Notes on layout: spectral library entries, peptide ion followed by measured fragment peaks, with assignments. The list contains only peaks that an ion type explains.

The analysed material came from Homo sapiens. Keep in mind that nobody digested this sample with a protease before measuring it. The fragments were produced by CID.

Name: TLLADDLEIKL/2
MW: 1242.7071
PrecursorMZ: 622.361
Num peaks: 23
187.144 13 a2
215.139 11 b2
242.186 3 y2-18
260.197 28 y2
328.223 10 b3
373.281 7 y3
399.260 4 b4
502.324 6 y4
514.288 4 b5
515.296 12 y9^2
556.814 26 b10^2
724.385 3 b7-18
730.436 8 y6
742.398 5 b7
845.462 21 y7
853.431 7 b8-18
871.442 17 b8
898.490 5 y8-18
916.499 40 y8
966.515 24 b9-18
984.526 100 b9
1029.585 75 y9
1112.620 9 b10
Confidence: 0.99

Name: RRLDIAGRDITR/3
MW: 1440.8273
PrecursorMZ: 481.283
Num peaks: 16
175.119 6 y1
271.164 15 b4^2
389.251 20 y3
429.250 12 y11^3
451.265 100 y8^2
461.274 43 b8-17^2
504.278 7 y4
518.293 4 b9-18^2
518.788 9 b9-17^2
524.294 19 b4-17
527.299 9 b9^2
541.321 18 b4
565.321 6 y10^2
625.362 8 b11-18^2
634.369 6 b11^2
643.370 9 y11^2
Confidence: 0.99

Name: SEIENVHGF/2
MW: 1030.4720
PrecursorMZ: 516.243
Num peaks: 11
189.087 12 a2
217.082 39 b2
223.108 11 y2
330.166 12 b3
360.167 18 y3
408.206 18 y7^2
459.205 11 b4
573.280 31 y5
672.320 9 b6
702.322 60 y6
815.405 100 y7
Confidence: 0.99

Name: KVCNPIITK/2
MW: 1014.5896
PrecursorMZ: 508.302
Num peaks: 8
248.160 20 y2
428.195 11 b4-17
571.383 17 y5
655.362 10 b6
768.444 18 b7
788.434 100 y7
869.490 23 b8
887.503 81 y8
Confidence: 0.99

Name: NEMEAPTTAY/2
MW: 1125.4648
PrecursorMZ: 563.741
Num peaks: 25
182.081 13 y1
244.093 3 b2
253.118 6 y2
282.145 4 PTT-18 internal
300.156 2 PTT internal
332.127 3 MEA internal
336.155 3 y3-18
354.166 7 y3
371.192 17 APTT internal
375.133 5 b3
455.216 3 y4
504.176 38 b4
534.256 11 y5-18
552.267 9 y5
554.733 4 precursor-18^2
575.214 100 b5
623.304 47 y6
672.265 3 b6
752.348 4 y7
773.315 7 b7
856.353 3 b8-18
874.362 12 b8
927.389 4 b9-18
928.376 5 b9-17
945.399 72 b9
Confidence: 0.99